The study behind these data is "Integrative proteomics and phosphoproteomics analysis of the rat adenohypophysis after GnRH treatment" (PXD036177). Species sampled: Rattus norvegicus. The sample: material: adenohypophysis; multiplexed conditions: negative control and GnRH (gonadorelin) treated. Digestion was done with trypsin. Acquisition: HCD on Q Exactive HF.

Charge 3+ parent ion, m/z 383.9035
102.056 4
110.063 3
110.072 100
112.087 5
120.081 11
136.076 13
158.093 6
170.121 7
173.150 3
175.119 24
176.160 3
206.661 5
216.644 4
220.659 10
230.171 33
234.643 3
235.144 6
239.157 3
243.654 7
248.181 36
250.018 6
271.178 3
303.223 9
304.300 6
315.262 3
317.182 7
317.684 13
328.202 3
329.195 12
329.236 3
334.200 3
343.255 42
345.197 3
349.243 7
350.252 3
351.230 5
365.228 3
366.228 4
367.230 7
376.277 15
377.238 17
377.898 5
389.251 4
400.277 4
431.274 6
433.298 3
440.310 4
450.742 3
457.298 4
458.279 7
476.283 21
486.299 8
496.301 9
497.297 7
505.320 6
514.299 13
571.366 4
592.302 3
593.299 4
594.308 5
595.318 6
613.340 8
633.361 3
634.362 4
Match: [+229.1629]-LPPHSTIR
ID confidence: confident
Calculated mass: 1148.6869 Da | Precursor mass error: +1.6 ppm | Protein: WD repeat-containing protein 7 (Wdr7, Q9ERH3) | Measured neutral mass: 1148.689 Da
Annotation:
| m/z | ion |
|---|---|
| 110.072 | Imm-H |
| 112.087 | Imm-R-NH3 |
| 158.093 | y(1)-NH3 |
| 175.119 | y(1) |
| 230.171 | intact tag |
| 271.178 | y(2)-NH3 |
| 315.262 | a(1) |
| 343.255 | b(1) |
| 377.898 | precursor-H2O 3+ |
| 389.251 | y(3) |
| 440.310 | b(2) |
| 476.283 | y(4) |
| 613.340 | y(5) |